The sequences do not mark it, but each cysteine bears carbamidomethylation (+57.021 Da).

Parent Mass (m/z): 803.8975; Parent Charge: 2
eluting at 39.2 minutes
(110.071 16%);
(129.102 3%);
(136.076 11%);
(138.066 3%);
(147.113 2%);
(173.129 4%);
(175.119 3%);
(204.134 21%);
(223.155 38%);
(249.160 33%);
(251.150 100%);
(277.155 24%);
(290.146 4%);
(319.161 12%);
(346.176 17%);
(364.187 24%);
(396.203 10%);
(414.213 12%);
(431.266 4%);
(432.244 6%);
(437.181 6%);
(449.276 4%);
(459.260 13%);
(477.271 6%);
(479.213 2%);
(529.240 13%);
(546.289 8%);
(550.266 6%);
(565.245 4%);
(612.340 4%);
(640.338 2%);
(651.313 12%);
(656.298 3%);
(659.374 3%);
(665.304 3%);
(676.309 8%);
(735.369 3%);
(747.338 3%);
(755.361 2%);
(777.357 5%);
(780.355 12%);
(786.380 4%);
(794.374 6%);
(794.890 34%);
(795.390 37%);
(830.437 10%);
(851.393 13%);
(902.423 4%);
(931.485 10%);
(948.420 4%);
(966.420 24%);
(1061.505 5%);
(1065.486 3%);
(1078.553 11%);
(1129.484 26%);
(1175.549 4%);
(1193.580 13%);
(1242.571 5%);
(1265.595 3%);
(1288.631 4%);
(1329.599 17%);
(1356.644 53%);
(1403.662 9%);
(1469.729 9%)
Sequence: HLYDFTGNLNLDGK - 0.99
PTMs: none
Calculated mass: 1605.7787 Da
Neutral mass: 1605.780 Da
What each peak is: 110.071 (imm(H)); 129.102 (y1-18); 136.076 (imm(Y)); 147.113 (y1); 204.134 (y2); 223.155 (a2); 249.160 (internal LY-28); 251.150 (b2); 277.155 (internal LY); 319.161 (y3); 396.203 (b3-18); 414.213 (b3); 432.244 (y4); 529.240 (b4); 546.289 (y5); 659.374 (y6); 676.309 (b5); 735.369 (y13(2+)); 777.357 (b6); 794.890 (p-18(2+)); 795.390 (p-17(2+)); 830.437 (y8); 931.485 (y9); 948.420 (b8); 1061.505 (b9); 1078.553 (y10); 1175.549 (b10); 1193.580 (y11); 1288.631 (b11); 1356.644 (y12); 1403.662 (b12); 1469.729 (y13)

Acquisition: Sample details: run type: standard. The experiment used HCD for fragmentation. The sample consists of synthetic peptides.